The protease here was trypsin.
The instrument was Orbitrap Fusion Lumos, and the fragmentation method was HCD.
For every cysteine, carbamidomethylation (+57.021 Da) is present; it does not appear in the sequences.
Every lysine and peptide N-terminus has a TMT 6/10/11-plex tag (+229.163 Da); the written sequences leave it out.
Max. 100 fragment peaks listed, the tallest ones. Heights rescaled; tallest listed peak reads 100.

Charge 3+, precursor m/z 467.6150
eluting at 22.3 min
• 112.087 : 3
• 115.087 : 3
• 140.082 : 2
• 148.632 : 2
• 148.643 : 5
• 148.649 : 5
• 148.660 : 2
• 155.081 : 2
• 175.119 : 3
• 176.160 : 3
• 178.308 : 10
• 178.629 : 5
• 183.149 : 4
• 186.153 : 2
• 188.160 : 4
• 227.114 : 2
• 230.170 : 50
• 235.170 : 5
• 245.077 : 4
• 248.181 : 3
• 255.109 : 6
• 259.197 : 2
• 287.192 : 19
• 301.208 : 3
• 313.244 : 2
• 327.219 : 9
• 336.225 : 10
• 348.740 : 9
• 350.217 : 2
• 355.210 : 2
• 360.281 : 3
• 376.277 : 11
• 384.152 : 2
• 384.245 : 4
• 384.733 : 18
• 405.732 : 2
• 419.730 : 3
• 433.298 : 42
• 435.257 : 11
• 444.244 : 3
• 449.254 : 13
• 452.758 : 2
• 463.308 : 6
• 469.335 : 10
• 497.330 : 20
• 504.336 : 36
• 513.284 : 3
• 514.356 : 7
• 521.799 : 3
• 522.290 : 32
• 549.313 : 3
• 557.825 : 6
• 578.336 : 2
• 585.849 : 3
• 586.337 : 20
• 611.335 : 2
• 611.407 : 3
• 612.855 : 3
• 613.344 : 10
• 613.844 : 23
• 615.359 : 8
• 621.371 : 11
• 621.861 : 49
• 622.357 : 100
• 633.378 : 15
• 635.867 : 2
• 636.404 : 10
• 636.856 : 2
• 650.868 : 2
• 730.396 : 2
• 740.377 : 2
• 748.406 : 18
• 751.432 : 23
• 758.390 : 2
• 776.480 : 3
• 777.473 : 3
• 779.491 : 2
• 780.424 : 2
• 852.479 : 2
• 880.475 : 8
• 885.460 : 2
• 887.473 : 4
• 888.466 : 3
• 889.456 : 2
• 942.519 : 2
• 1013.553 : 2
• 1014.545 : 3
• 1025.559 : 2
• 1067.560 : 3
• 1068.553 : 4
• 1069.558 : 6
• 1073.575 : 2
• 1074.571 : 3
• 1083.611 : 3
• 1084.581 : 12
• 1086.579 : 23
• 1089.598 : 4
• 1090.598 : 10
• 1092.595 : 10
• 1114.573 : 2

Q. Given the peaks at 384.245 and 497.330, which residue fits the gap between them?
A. Gap: 113.085 | Match: leucine or isoleucine (L/I) | Residue mass: 113.084

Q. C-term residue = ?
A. K, that is, lysine.

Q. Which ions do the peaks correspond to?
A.
376.277,y1
433.298,y2
504.336,y3
633.378,y4
748.406,y5
452.758,y6^2
557.825,y8^2
287.192,b1
384.245,b2
497.330,b3
327.219,b4^2
384.733,b5^2
449.254,b6^2
1025.559,b8
513.284,b8^2
730.396,y5-18
887.473,y6-17
444.244,y6-17^2
549.313,y8-17^2
636.404,b4-17
751.432,b5-17
880.475,b6-17
259.197,a1
469.335,a3
112.087,R-17 immonium
230.170,cleaved tag

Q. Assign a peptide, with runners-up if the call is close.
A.
- GPIRDEAGK, probability 0.99

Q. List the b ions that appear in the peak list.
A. b1, b2, b3, b4, b5, b6 and b8.